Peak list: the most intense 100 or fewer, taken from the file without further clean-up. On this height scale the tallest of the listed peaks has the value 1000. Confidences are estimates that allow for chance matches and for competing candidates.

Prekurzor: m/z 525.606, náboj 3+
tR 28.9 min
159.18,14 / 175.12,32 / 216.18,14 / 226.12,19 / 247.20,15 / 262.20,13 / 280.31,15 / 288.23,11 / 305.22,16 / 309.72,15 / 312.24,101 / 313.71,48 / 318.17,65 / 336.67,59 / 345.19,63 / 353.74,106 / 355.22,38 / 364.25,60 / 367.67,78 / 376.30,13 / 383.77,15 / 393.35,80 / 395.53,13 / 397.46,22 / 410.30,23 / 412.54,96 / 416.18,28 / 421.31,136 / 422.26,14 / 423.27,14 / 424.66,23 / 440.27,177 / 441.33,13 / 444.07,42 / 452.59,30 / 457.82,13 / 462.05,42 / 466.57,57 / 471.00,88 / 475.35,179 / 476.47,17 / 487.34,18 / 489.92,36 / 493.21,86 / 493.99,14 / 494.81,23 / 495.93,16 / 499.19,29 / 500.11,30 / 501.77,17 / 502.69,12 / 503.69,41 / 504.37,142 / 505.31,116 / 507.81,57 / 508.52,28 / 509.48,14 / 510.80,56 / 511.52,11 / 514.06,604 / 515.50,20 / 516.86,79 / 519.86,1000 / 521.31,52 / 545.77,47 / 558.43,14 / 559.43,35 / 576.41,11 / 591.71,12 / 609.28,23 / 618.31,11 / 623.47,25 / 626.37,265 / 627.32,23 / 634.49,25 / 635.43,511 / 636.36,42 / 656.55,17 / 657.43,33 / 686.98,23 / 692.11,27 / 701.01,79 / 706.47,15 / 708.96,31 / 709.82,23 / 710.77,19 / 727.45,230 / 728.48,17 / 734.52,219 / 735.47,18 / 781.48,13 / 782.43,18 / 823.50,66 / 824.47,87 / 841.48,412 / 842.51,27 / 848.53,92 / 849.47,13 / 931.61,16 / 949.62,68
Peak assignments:
* 175.12 = y1 +R
* 312.24 = y2 +H
* 440.27 = y3 +Q
* 626.37 = y4 +W
* 727.45 = y5 +T
* 364.25 = y5^2+
* 841.48 = y6 +N
* 421.31 = y6^2+
* 471.00 = y7^2+ +V
* 393.35 = b1 +[TMT6plex]-Y
* 521.31 = b2 +Q
* 635.43 = b3 +N
* 734.52 = b4 +V
* 848.53 = b5 +N
* 949.62 = b6 +T
* 475.35 = b6^2+
* 701.01 = b9^2+ +WQH
* 823.50 = y6-H2O
* 824.47 = y6-NH3
* 504.37 = b2-NH3
* 519.86 = p-H2O^3+
* 441.33 = y3 isotope
* 627.32 = y4 isotope
* 636.36 = b3 isotope
* 728.48 = y5 isotope
* 735.47 = b4 isotope
* 842.51 = y6 isotope
* 849.47 = b5 isotope
Best match: [TMT6plex]-YQNVNTWQHR, 99%
Mods: a TMT 6/10/11-plex tag on the N-terminus
Molecular formula: C67[13C]4H104N21[15N]O19
Monoisotopic mass: 1573.7953 Da
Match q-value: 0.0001
Protein match: Protein O-mannose kinase (POMK, Q9H5K3)
Position in protein: 169-178
Neutral mass: 1573.796 Da

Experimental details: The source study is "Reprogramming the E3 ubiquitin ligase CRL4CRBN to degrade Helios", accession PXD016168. In terms of species, the sample is from Homo sapiens. Conditions of this sample: run type: fraction series; strain: Jurkat; material: cells; health: T-cell acute lymphoblastic leukemia cell line; time: 4 hours; tmt channels: vehicle (DMSO) x3, ALV1 1 µM, ALV2 1 µM; fraction: 19. Cleavage enzyme: trypsin. MS instrument: Orbitrap Fusion Lumos | fragmentation: CID. Expect fragment mass errors of up to 0.5 m/z.